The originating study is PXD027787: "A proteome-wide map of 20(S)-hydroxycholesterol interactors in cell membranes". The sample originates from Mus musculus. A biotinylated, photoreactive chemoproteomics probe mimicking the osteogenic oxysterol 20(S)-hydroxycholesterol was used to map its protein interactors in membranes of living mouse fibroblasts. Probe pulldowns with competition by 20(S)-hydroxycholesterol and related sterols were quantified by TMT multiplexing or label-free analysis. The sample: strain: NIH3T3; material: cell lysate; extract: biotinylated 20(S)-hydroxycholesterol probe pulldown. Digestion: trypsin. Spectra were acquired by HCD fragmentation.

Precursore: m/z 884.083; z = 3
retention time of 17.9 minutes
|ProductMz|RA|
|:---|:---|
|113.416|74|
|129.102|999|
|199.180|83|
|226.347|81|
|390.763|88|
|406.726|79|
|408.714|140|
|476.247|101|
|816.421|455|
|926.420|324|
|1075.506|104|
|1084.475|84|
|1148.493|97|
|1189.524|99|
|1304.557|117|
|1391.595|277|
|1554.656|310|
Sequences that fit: {"LLKEGEEPTVYSDDEEPKDETAR": "probable, 90%"}
Source protein: Membrane-associated progesterone receptor component 1 (Pgrmc1, O55022)
Residues: 170-192
Neutral mass: 2649.227 Da
Explained peaks: 199.180: a2+; 408.714: y7++; 476.247: y4+; 816.421: y7+; 926.420: y16++; 1148.493: y20++; 1189.524: y10+; 1304.557: y11+; 1391.595: y12+; 1554.656: y13+